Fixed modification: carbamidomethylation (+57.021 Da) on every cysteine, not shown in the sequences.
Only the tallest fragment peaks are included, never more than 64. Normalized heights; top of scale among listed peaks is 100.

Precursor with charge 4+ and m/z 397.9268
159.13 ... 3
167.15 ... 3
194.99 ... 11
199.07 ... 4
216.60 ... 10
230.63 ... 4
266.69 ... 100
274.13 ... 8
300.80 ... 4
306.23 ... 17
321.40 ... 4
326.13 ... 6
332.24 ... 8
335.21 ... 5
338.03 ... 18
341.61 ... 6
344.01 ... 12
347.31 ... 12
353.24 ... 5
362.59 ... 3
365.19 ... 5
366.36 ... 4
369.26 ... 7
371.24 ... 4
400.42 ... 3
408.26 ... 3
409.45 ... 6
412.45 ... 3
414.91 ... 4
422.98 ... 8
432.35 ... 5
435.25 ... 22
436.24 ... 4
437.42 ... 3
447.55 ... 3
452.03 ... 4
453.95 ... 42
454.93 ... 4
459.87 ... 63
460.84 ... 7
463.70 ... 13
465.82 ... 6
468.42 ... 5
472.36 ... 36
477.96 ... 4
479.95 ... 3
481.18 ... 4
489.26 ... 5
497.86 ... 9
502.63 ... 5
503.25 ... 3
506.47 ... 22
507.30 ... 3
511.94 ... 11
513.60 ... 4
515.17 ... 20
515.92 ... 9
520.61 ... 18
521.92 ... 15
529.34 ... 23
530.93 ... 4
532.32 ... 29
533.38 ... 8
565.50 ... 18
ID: GHQHSVCNHPEMR (almost certain)
Precursor mass error: -0.1 ppm | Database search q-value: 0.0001 | Neutral mass: 1587.678 Da
Identified fragments: a2 at 167.15 | b2 at 194.99 | y4++ at 266.69 | y2 at 306.23 | y3 at 435.25 | y3 13C at 436.24 | y7++ at 472.36 | y8++ at 521.92 | b9++ or b5-H2O at 529.34 | y4 at 532.32 | y4 13C at 533.38 | y9++ at 565.50

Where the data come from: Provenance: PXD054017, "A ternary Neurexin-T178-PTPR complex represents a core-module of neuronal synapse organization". The study covers Mus musculus and Rattus norvegicus. Sample details: material: brain membrane fraction; treatment: control IgG affinity purification; method: Orbitrap Elite, CID top10. Proteins were digested with trypsin. Dissociation method: CID. Low-resolution MS/MS; allow 0.5 m/z on fragment masses.